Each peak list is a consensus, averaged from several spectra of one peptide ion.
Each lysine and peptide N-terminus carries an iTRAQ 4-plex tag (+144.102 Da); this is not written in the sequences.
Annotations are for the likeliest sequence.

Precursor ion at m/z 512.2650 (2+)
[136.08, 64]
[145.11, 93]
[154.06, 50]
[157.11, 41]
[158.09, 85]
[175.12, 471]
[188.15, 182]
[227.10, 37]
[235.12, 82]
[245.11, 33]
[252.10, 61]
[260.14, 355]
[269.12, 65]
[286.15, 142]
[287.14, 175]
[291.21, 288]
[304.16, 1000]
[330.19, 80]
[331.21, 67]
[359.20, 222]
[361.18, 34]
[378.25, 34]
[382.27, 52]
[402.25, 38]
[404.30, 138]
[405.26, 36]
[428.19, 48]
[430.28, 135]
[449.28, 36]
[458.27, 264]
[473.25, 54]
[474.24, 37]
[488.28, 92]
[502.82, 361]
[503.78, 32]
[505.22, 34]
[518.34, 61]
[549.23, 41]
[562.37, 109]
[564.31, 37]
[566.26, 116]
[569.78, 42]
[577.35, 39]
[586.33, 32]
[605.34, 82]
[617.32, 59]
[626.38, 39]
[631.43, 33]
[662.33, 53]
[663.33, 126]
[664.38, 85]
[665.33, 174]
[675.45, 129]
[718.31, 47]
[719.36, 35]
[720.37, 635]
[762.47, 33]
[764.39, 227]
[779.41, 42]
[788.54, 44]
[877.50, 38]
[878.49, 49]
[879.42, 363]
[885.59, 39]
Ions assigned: {"y1 +R": 175.12, "y2 +E": 304.16, "y4 +FD": 566.26, "y5 +V": 665.33, "y6 +V": 764.39, "b1 +D": 260.14, "b2 +V": 359.20, "b3 +V": 458.27, "b4 +F": 605.34, "b5 +D": 720.37, "y1-H2O": 157.11, "y1-NH3": 158.09, "y2-H2O": 286.15, "y2-NH3": 287.14, "y4-NH3": 549.23, "a2": 331.21, "a3": 430.28, "a4": 577.35, "intact tag": 145.11}
Potential peptides:
* DVVFDER | 0.99
Chemical formula: C42[13C]3H70N11[15N]O15 | Explained intensity: 56% | Cleavages seen: 6 of 6 | Residues whose order the peaks leave open: none

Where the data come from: Sampled organism(s): Plasmodium falciparum. Fragmentation mode: HCD.